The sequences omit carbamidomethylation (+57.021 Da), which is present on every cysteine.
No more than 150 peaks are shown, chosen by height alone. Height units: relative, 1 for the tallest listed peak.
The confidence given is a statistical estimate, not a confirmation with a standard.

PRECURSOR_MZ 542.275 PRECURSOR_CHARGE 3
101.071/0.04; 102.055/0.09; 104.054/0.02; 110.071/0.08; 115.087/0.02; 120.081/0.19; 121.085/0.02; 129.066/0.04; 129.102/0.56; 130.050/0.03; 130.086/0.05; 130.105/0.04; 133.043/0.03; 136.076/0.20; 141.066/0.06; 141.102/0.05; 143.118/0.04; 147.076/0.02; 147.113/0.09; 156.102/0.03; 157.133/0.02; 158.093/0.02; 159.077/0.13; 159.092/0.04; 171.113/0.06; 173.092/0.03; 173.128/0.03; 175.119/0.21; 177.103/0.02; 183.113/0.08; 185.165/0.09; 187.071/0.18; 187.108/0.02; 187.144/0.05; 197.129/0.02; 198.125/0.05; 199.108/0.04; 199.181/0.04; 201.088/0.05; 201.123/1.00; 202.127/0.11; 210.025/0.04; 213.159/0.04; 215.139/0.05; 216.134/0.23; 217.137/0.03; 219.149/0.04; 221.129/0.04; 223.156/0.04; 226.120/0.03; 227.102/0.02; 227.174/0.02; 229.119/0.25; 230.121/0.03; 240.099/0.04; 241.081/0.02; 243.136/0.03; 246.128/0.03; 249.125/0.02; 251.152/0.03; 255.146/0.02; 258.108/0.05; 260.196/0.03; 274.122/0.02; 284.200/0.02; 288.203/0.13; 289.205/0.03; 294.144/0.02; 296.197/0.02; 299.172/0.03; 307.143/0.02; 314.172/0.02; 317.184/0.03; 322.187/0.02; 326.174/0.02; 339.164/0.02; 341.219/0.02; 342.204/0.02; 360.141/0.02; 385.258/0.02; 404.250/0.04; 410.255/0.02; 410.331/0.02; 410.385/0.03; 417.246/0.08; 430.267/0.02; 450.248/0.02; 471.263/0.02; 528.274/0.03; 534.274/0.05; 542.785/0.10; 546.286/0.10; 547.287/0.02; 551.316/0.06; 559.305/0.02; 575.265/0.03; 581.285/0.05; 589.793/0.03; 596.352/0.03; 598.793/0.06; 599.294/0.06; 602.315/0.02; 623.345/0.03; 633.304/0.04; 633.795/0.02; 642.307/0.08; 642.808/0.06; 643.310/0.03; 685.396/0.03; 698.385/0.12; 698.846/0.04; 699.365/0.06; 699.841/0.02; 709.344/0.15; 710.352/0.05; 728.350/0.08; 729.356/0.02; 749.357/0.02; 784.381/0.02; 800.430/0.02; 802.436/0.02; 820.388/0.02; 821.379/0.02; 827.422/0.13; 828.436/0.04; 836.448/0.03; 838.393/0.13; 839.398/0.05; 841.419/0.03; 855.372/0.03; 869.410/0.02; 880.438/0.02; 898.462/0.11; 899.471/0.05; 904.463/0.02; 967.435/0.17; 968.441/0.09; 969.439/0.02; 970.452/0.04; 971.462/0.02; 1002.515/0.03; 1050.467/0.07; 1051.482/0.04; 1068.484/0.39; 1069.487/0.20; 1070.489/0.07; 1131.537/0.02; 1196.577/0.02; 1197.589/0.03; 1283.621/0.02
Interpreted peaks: 175.119 [y1+ +R]; 288.203 [y2+ +L]; 417.246 [y3+ +E]; 546.286 [y4+ +E]; 709.344 [y5+ +Y]; 838.393 [y6+ +E]; 967.435 [y7+ +E]; 1068.484 [y8+ +T]; 1196.577 [y9+ +K]; 598.793 [y9++]; 1283.621 [y10+ +S]; 642.307 [y10++]; 698.846 [y11++ +I]; 229.119 [b2+ +DL]; 342.204 [b3+ +I]; 158.093 [y1-NH3+]; 528.274 [y4-H2O+]; 820.388 [y6-H2O+]; 821.379 [y6-NH3+]; 1050.467 [y8-H2O+]; 589.793 [y9-H2O++]; 633.304 [y10-H2O++]; 633.795 [y10-NH3++]; 898.462 [b8-H2O+]; 201.123 [a2+]; 198.125 [int. SK-H2O]; 199.181 [int. LI-CO]; 215.139 [int. EL-CO]; 216.134 [int. SK]; 227.174 [int. LI]; 243.136 [int. EL]; 299.172 [int. SKT-H2O]; 317.184 [int. SKT]; 360.141 [int. TEE]; 430.267 [int. ISKT]; 102.055 [E immonium]; 136.076 [Y immonium]; 202.127 [a2+ M+1]; 217.137 [int. SK M+1]; 230.121 [b2+ M+1]; 289.205 [y2+ M+1]; 547.287 [y4+ M+1]; 599.294 [y9++ M+1]; 642.808 [y10++ M+1]; 643.310 [y10++ M+2]; 710.352 [y5+ M+1]; 839.398 [y6+ M+1]; 899.471 [b8-H2O+ M+1]; 968.441 [y7+ M+1]; 969.439 [y7+ M+2]; 1069.487 [y8+ M+1]; 1070.489 [y8+ M+2]; 1197.589 [y9+ M+1]
Candidate sequences:
* DLISKTEEYEELR | firm
Theoretical neutral mass: 1623.7992 Da
Explained intensity: 53%

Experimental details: The sample comes from Dreissena rostriformis bugensis. Experimental condition: material: digestive gland. The proteins underwent trypsin digestion. Mass spectrometer: Q Exactive HF-X.